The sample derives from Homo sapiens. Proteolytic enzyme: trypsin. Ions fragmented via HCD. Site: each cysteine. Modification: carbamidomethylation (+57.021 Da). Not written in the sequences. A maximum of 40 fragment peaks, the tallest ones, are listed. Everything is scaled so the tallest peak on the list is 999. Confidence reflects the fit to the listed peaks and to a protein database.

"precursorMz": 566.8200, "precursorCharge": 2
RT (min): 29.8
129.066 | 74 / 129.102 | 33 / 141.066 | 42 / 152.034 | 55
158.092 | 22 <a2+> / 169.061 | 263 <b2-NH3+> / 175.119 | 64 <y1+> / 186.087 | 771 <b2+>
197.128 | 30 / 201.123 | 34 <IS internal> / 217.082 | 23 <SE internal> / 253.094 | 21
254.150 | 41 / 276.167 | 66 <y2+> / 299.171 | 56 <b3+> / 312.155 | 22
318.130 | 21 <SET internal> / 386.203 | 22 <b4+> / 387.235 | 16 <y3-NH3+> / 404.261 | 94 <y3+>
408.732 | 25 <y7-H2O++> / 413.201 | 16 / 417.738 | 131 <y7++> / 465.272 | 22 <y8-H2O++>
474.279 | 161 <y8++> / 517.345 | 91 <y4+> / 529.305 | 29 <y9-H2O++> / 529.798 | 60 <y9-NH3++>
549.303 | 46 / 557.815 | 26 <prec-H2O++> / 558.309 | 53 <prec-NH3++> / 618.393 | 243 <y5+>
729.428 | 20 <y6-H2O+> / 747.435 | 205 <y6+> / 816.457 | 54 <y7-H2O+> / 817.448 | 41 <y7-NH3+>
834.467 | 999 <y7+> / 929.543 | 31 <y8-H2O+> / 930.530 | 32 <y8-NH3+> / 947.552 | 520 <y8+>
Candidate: GQISETLKTR [99%]
Modifications: none
Calculated monoisotopic mass: 1131.6248 Da
Mass error: +0.6 ppm
Share of listed intensity explained: 92%
Bonds covered: 8 of 9
Protein match: Hexokinase-1 (HK1, P19367)
Position in protein: 770-779